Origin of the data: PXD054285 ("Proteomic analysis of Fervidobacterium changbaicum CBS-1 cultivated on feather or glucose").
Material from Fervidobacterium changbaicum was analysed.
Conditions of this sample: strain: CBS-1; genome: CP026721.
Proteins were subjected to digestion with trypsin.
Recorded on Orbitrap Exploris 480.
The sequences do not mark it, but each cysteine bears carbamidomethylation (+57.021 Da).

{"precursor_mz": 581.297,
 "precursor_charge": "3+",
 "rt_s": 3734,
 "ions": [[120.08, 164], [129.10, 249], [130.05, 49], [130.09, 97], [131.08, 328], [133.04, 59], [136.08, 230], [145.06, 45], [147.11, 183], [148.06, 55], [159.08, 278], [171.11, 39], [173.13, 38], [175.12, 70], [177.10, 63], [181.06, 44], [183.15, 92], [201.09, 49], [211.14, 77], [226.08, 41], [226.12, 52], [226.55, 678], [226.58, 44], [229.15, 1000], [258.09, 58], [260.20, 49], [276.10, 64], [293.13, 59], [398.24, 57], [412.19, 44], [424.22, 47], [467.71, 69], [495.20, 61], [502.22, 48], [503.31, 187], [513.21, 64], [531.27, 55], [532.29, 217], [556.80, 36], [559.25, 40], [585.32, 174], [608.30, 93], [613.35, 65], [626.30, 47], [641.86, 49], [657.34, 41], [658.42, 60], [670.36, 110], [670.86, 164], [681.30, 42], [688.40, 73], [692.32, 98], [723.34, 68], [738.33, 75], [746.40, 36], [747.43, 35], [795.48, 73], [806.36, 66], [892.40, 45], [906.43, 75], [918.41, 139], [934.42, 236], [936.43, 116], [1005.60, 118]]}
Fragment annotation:
131.08 → a2
159.08 → b2
129.10 → y1-H2O
136.08 → Imm-Y
503.31 → y9++
147.11 → y1
670.86 → y12++
1005.60 → y9
692.32 → b13++
130.09 → y1-NH3
795.48 → y7
613.35 → y11++
658.42 → y6
398.24 → y7++
260.20 → y2
Candidate: SAENDGYPLHVAEVIK
Posterior probability: 99%
Not ruled out: nothing close
PTMs: none; Calculated monoisotopic mass: 1740.8683 Da; Bonds covered: 9 of 15; Taxon: Fervidobacterium changbaicum; Precursor neutral mass: 1740.869 Da